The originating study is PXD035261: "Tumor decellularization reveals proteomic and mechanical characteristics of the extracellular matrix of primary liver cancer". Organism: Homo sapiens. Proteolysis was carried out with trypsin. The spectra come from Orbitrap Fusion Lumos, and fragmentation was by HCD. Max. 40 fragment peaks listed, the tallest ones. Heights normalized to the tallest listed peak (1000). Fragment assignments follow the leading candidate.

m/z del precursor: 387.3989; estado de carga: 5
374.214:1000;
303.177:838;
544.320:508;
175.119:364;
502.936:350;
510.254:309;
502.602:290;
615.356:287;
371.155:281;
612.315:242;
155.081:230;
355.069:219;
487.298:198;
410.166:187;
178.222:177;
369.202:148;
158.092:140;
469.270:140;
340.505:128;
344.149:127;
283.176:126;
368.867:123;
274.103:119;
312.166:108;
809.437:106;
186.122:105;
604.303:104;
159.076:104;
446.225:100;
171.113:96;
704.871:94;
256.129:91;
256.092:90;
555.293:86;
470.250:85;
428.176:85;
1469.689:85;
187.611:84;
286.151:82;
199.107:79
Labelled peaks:
175.119 y1
303.177 y3
374.214 y4
187.611 y4++
487.298 y5
544.320 y6
615.356 y7
809.437 y9
469.270 y10++
555.293 y12++
612.315 y13++
704.871 y15++
470.250 y15+++
502.602 y16+++
155.081 b2
256.129 b3
428.176 b5
158.092 y1-NH3
286.151 y3-NH3
410.166 b5-H2O
159.076 int. TG
171.113 int. GL
186.122 int. GK
199.107 int. PT
256.092 int. TGD-H2O
274.103 int. TGD
283.176 int. PGK
371.155 int. PTGD
502.936 y16+++ isotope
Proposed peptide: GPTGDPGKNGDKGHAGLAGAR (firm, 99%)
Chemical formula: C79H129N29O28
Mass error: +1.0 ppm
Matched intensity: 80%
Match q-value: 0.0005
Precursor neutral mass: 1931.958 Da
Stretches of unproven order: G1-P2, G4-D5, G7-K8, G10-D11, G13-H14, G19-A20